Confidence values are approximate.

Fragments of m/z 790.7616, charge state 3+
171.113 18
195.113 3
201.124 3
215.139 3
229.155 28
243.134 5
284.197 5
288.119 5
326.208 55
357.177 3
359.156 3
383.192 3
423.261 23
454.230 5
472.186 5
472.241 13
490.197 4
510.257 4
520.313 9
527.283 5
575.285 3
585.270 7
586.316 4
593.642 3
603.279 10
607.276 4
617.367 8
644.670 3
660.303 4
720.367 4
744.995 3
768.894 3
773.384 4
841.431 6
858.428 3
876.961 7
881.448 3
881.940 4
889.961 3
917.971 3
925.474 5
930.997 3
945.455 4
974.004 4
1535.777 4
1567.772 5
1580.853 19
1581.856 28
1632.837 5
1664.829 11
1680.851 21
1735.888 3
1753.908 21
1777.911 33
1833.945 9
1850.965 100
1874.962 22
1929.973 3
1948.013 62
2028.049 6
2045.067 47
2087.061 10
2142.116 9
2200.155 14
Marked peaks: b17 1850.965 | b18 1948.013 | y3 326.208 | b19 2045.067 | y2 229.155 | y4 423.261 | b16 1753.908 | b2 171.113 | y20 2200.155 | y19 2087.061 | y5 520.313 | b17-NH3 1833.945 | b20 2142.116 | y6 617.367 | b19-NH3 2028.049 | b5 527.283 | internal-LE 243.134 | b3 284.197 | b5-NH3 510.257 | internal-LE-CO 215.139 | internal-PP 195.113 | internal-LEN 357.177 | b16-H2O 1735.888
Peptide call: VALENLNLKESNKGNEPPPPPL 90%
Modifications: none
Theoretical neutral mass: 2369.2591 Da
Protein: E3 ubiquitin-protein ligase KCMF1 (KCMF1, Q9P0J7)
Protein's organism: Homo sapiens

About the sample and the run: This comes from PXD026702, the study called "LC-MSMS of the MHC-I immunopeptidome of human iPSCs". Taxon: Homo sapiens. Sample details: strain: Fibro-iPSC; material: cells; treatment: untreated; extract: MHC class I immunoprecipitation (W6/32). The analysis was done without digesting the sample with a protease. Run on Q Exactive HF.